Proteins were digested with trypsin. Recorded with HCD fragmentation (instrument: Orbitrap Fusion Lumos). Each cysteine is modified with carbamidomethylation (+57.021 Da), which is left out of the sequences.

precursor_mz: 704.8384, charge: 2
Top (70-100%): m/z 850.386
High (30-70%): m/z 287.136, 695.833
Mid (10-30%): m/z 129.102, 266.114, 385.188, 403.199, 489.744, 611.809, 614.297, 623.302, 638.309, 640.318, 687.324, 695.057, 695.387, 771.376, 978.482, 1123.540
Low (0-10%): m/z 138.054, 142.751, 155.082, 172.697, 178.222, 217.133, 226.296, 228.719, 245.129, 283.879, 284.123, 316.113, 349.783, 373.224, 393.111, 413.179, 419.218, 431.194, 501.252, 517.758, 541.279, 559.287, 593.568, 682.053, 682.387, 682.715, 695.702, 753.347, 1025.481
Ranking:
1. EGPFKPDHYRY [99%]
Elemental formula: C66H89N17O18
Precursor mass error: +3.6 ppm
Intensity explained: 63%
Cleavages seen: 8 of 10
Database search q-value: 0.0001
Measured neutral mass: 1407.662 Da
Order taken from the database: P6-D7, Y9-R10
Peak assignments: 850.386 = y6, 695.833 = precursor-H2O^2, 638.309 = y4, 640.318 = y10^2, 611.809 = y9^2, 403.199 = a4, 978.482 = y7, 266.114 = b3-H2O, 771.376 = b7, 614.297 = b10^2, 489.744 = y7^2, 373.224 = internal-PFK, 217.133 = internal-PF-CO, 155.082 = internal-GP, 284.123 = b3, 753.347 = b7-H2O, 541.279 = b5-H2O, 431.194 = b4, 245.129 = internal-PF, 501.252 = y3, 413.179 = b4-H2O, 559.287 = b5